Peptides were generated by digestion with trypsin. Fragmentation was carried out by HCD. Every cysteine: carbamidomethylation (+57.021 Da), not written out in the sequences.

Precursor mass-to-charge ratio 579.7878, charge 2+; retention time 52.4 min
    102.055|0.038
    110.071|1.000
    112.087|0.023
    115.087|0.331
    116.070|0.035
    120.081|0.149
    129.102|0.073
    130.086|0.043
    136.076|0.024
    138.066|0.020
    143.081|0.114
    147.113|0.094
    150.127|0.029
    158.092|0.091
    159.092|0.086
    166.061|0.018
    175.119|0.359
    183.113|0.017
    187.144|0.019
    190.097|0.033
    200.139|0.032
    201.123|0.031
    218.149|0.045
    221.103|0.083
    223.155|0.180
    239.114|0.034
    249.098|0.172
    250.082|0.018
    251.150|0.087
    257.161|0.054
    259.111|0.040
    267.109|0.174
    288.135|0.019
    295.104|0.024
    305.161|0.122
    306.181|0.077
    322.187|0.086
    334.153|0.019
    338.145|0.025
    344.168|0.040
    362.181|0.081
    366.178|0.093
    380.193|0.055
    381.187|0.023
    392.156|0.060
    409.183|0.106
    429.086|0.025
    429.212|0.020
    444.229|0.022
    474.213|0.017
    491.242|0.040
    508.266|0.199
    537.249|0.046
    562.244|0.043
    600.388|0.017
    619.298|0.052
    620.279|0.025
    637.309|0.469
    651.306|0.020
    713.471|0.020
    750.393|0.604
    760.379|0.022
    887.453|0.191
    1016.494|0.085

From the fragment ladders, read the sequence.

For precursor m/z 579.7878 and charge 2+: neutral mass 1157.561 Da.

Stepping through the y ions from the C-terminus, beginning from water plus a proton (19.018):
y1 175.119: +156.101 = R
y2 322.187: +147.068 = F
y3 508.266: +186.079 = W
y4 637.309: +129.043 = E
y5 750.393: +113.084 = L/I
y6 887.453: +137.060 = H
y7 1016.494: +129.041 = E
Intact peptide (MH+) less the final y ion: 142.07 = a mass that would fit A + A

b-ion series, N-terminus onward, starting at 1.007 (a proton):
b ion 143.081: +142.074 = a mass that would fit A + A
b ion 409.183: +266.102 = a gap that fits E + H (order open)
b ion 651.306: +242.123 = a gap that fits E + L/I, or K + N (order open)
Whole peptide (MH+, less water) minus the last b ion: 489.25 = residues not identified by this step

These singly charged ions give only part of the sequence: [142.074]EHLEWFR. Any L could be I.

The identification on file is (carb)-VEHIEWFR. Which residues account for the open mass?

142.074: (carb)-V, 142.074 by calculation
Peptide mass: 1157.562 Da (calculated).

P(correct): 0.99
Peaks accounted for: 175.119 -> y1; 322.187 -> y2; 508.266 -> y3; 637.309 -> y4; 750.393 -> y5; 887.453 -> y6; 444.229 -> y6^2+; 1016.494 -> y7; 143.081 -> b1; 409.183 -> b3; 651.306 -> b5; 158.092 -> y1-NH3; 305.161 -> y2-NH3; 491.242 -> y3-NH3; 619.298 -> y4-H2O; 620.279 -> y4-NH3; 115.087 -> a1; 381.187 -> a3; 223.155 -> internal HI-CO; 239.114 -> internal EH-CO; 249.098 -> internal EH-H2O; 251.150 -> internal HI; 267.109 -> internal EH; 334.153 -> internal WF; 362.181 -> internal EHI-H2O; 380.193 -> internal EHI; 429.212 -> internal IEW; 102.055 -> imm E; 110.071 -> imm H; 112.087 -> imm R-NH3; 120.081 -> imm F; 159.092 -> imm W